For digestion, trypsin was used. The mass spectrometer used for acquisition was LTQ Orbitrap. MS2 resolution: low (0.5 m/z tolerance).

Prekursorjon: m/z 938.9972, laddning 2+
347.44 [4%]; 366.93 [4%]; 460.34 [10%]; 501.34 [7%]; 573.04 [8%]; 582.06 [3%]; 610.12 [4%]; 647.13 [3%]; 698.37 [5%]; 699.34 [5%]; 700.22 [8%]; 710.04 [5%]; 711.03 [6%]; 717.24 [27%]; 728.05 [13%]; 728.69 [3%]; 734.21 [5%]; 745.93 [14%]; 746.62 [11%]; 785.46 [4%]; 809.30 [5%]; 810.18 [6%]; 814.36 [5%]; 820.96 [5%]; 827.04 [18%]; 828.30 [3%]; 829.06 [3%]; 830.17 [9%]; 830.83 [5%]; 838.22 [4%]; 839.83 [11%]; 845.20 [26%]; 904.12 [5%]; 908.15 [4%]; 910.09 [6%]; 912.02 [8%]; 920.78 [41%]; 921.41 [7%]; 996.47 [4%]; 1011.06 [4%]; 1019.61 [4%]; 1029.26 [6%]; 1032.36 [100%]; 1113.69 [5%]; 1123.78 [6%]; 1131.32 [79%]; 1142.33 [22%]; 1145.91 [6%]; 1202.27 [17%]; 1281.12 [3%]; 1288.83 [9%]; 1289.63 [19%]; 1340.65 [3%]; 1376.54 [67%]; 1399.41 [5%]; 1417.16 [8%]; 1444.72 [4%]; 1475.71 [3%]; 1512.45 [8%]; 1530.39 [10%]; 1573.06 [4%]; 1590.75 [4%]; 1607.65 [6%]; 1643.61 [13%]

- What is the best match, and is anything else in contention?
  AQSDVSSAVTTIQEIISK (very strong)

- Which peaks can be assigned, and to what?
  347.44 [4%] [n/a]; 366.93 [4%] [n/a]; 460.34 [10%] [y4]; 501.34 [7%] [n/a]; 573.04 [8%] [n/a]; 582.06 [3%] [n/a]; 610.12 [4%] [n/a]; 647.13 [3%] [a7]; 698.37 [5%] [n/a]; 699.34 [5%] [y6-18]; 700.22 [8%] [y6-17]; 710.04 [5%] [n/a]; 711.03 [6%] [n/a]; 717.24 [27%] [y6]; 728.05 [13%] [b8-18]; 728.69 [3%] [n/a]; 734.21 [5%] [n/a]; 745.93 [14%] [b8]; 746.62 [11%] [n/a]; 785.46 [4%] [n/a]; 809.30 [5%] [n/a]; 810.18 [6%] [n/a]; 814.36 [5%] [n/a]; 820.96 [5%] [n/a]; 827.04 [18%] [b9-18]; 828.30 [3%] [b9-17]; 829.06 [3%] [n/a]; 830.17 [9%] [y7]; 830.83 [5%] [n/a]; 838.22 [4%] [n/a]; 839.83 [11%] [y16^2+]; 845.20 [26%] [b9]; 904.12 [5%] [n/a]; 908.15 [4%] [n/a]; 910.09 [6%] [n/a]; 912.02 [8%] [n/a]; 920.78 [41%] [n/a]; 921.41 [7%] [n/a]; 996.47 [4%] [n/a]; 1011.06 [4%] [n/a]; 1019.61 [4%] [n/a]; 1029.26 [6%] [b11-18]; 1032.36 [100%] [y9]; 1113.69 [5%] [n/a]; 1123.78 [6%] [n/a]; 1131.32 [79%] [y10]; 1142.33 [22%] [b12-18]; 1145.91 [6%] [n/a]; 1202.27 [17%] [y11]; 1281.12 [3%] [n/a]; 1288.83 [9%] [n/a]; 1289.63 [19%] [y12]; 1340.65 [3%] [n/a]; 1376.54 [67%] [y13]; 1399.41 [5%] [b14-18]; 1417.16 [8%] [n/a]; 1444.72 [4%] [n/a]; 1475.71 [3%] [y14]; 1512.45 [8%] [b15-18]; 1530.39 [10%] [b15]; 1573.06 [4%] [n/a]; 1590.75 [4%] [y15]; 1607.65 [6%] [n/a]; 1643.61 [13%] [b16]

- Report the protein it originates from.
  DNA mismatch repair protein MSH3 (OsJ_16670, B9FDD1), residues 1103 to 1120; number of other genes with the same peptide: 2.

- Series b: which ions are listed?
  b8, b9, b15 and b16.